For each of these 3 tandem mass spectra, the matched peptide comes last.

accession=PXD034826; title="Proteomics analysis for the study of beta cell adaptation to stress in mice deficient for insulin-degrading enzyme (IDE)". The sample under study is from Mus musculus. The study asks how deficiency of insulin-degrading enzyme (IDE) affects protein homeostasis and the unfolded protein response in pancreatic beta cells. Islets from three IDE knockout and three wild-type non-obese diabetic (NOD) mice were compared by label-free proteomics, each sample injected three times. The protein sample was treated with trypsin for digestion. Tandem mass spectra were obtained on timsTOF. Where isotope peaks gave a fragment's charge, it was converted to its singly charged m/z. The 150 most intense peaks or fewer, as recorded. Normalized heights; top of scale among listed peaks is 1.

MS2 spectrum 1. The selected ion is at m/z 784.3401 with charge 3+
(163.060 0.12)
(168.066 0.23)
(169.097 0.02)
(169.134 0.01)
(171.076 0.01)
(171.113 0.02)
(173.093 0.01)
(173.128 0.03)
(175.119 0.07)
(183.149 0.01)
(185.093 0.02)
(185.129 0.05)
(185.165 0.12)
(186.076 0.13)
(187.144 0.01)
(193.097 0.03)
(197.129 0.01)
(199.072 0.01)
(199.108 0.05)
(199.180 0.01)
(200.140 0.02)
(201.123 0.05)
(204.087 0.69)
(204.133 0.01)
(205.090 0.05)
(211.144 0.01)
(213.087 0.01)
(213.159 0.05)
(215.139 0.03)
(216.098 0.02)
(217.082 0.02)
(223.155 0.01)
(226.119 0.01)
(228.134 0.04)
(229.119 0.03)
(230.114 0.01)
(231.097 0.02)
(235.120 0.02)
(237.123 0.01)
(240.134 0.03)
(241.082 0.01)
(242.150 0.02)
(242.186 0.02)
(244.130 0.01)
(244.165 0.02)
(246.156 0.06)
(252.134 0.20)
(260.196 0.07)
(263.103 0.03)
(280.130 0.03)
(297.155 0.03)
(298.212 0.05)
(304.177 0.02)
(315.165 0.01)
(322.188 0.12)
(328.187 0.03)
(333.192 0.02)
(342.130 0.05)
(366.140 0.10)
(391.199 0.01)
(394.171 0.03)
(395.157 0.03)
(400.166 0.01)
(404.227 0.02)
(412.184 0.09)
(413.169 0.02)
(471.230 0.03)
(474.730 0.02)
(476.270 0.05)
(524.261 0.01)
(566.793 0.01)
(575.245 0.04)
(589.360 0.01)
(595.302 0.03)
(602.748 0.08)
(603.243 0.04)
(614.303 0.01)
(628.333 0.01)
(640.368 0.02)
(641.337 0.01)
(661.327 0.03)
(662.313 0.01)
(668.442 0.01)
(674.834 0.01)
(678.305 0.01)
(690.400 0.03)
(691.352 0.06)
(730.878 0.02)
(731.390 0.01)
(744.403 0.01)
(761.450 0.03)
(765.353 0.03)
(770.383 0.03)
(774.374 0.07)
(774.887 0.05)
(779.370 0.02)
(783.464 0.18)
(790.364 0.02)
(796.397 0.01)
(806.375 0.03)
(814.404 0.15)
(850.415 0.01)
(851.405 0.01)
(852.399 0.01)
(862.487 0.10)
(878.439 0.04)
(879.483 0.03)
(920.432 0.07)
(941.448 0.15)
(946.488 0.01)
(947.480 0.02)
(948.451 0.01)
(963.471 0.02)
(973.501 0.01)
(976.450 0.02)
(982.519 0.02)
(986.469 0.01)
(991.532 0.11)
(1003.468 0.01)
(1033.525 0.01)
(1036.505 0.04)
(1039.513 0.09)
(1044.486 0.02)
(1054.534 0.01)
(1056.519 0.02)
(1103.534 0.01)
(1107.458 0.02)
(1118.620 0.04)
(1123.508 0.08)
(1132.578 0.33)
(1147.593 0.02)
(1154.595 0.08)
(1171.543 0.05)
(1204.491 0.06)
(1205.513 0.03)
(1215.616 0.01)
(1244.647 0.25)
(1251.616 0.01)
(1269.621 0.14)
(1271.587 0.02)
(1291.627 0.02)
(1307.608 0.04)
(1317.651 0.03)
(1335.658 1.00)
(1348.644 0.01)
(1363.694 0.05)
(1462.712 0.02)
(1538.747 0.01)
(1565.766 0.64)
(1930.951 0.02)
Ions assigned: 168.066 ox HexNAc-2H2O; 185.165 a2; 186.076 ox HexNAc-H2O; 204.087 ox HexNAc; 205.090 ox HexNAc iso1; 213.159 b2; 333.192 y2; 366.140 ox HexHexNAc; 404.227 y3; 691.352 y5; 806.375 y6; 920.432 y7; 1132.578 Y0; 1335.658 Y1
Peptide: VIN(+1216.42)DTWAWK picked at isotope +2, strong, 90%
Bond coverage: 5 of 8; Organism: Mus musculus

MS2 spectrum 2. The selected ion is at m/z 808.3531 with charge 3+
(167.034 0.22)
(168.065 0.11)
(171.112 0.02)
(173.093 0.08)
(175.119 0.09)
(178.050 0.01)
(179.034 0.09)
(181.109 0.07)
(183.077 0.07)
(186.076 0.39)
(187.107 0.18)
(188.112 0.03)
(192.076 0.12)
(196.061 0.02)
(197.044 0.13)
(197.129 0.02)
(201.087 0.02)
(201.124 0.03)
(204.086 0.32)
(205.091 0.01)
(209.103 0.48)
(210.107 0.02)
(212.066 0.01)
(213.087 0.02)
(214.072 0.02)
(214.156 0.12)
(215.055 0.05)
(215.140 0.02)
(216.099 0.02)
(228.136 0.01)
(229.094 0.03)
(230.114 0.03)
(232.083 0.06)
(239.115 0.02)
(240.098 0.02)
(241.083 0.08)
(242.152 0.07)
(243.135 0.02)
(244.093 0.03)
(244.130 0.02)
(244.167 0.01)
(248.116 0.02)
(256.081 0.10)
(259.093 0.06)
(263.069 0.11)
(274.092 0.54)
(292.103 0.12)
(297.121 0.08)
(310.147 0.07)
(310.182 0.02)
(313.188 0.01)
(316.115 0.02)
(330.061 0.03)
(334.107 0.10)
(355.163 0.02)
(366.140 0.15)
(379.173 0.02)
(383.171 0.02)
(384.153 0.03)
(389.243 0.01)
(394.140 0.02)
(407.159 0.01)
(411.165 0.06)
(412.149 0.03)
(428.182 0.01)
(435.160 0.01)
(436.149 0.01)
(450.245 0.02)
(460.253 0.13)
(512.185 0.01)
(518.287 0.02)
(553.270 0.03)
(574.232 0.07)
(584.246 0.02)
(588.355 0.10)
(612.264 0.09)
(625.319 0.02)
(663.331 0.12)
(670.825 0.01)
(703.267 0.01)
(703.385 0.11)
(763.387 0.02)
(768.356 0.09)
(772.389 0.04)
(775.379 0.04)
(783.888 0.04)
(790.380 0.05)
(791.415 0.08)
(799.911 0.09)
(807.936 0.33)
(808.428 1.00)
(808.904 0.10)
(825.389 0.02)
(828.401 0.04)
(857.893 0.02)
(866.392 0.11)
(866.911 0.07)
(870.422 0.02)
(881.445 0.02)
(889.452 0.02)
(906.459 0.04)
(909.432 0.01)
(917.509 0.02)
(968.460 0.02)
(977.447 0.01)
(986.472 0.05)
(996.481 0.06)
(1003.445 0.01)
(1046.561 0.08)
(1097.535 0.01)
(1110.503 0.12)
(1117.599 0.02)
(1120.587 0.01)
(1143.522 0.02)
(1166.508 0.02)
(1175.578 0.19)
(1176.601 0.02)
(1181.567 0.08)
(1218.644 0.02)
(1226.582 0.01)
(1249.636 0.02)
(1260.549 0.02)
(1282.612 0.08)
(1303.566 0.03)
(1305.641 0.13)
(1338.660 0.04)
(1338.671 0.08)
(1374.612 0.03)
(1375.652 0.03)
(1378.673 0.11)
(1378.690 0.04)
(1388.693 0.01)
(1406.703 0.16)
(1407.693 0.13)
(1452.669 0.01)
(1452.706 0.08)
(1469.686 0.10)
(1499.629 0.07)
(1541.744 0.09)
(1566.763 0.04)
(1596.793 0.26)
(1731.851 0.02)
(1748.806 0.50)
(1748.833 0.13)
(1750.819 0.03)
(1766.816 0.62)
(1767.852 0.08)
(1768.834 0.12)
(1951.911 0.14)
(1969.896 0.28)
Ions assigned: 168.065 ox HexNAc-2H2O; 173.093 a2; 175.119 y1; 183.077 b2-H2O; 186.076 ox HexNAc-H2O; 204.086 ox HexNAc; 205.091 ox HexNAc iso1; 274.092 ox NeuAc-H2O; 292.103 ox NeuAc; 297.121 b3-H2O; 366.140 ox HexHexNAc; 407.159 NYE internal; 411.165 b4-H2O; 412.149 b4-NH3; 460.253 y4; 574.232 b5-H2O; 588.355 y5; 703.385 y6; 783.888 y13++; 917.509 y8; 1046.561 y9; 1175.578 y10; 1338.660 y11; 1452.706 y12; 1566.763 y13; 1766.816 Y0; 1969.896 Y1
Peptide: EANNYEETLDKPTSR + O-linked sugar of composition HexNAc1Hex1NeuAc1 (+656.228 Da) (site open), strong, 90%

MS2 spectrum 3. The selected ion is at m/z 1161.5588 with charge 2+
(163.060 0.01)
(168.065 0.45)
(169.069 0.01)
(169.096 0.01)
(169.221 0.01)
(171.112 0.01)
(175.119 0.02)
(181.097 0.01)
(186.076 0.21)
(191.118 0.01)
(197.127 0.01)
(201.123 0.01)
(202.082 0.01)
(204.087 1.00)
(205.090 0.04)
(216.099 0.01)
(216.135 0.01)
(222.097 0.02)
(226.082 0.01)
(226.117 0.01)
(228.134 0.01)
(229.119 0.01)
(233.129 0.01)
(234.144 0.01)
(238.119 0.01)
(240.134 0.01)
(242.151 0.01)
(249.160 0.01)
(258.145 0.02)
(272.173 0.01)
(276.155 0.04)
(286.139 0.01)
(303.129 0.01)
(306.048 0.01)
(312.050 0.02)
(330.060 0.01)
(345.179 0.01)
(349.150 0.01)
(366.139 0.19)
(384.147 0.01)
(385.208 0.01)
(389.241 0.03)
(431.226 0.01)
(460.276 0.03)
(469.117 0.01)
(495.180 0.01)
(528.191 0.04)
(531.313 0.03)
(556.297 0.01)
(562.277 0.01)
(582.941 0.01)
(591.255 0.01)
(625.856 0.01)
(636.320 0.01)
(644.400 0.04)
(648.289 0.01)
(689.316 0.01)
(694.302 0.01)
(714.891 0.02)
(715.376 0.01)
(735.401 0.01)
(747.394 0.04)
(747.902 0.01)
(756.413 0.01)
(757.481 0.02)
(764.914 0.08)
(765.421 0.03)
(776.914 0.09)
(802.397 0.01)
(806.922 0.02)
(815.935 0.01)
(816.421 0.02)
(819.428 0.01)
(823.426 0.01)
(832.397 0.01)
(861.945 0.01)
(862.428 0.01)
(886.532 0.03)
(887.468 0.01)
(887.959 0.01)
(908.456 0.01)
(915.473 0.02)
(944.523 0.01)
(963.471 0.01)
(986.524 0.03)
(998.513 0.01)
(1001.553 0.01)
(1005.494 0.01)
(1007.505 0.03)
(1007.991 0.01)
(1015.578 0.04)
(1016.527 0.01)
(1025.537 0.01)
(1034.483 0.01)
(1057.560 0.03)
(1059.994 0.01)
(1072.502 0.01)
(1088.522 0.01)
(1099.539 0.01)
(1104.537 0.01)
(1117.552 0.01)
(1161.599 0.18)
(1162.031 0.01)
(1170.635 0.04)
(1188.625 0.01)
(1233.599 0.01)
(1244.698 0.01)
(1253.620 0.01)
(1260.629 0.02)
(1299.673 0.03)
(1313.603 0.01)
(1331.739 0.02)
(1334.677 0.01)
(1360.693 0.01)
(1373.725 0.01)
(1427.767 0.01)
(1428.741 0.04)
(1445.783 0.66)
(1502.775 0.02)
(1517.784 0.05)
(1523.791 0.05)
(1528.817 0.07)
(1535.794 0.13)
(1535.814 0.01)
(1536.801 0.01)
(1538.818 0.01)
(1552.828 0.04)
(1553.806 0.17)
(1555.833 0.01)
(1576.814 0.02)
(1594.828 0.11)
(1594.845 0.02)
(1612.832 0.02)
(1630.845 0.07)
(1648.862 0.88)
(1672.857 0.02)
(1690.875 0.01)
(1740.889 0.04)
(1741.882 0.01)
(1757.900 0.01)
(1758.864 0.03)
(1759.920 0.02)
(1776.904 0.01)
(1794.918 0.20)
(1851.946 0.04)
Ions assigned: 168.065 ox HexNAc-2H2O; 169.069 ox HexNAc-2H2O iso1; 186.076 ox HexNAc-H2O; 204.087 ox HexNAc; 205.090 ox HexNAc iso1; 258.145 y2-H2O; 276.155 y2; 366.139 ox HexHexNAc; 385.208 AALE internal; 389.241 y3; 460.276 y4; 528.191 ox Hex2HexNAc; 531.313 y5; 644.400 y6; 757.481 y7; 886.532 y8; 915.473 b8; 986.524 b9; 1007.505 Y3++; 1015.578 y9; 1057.560 b10; 1170.635 b11; 1299.673 b12; 1331.739 y12; 1445.783 Y0; 1648.862 Y1; 1794.918 Y1+Fuc; 1851.946 Y2
Peptide: N(+876.32)STKEEILAALEK, strong, 90%
Precursor error: +1.5 ppm; Bond coverage: 10 of 12; Organism: Mus musculus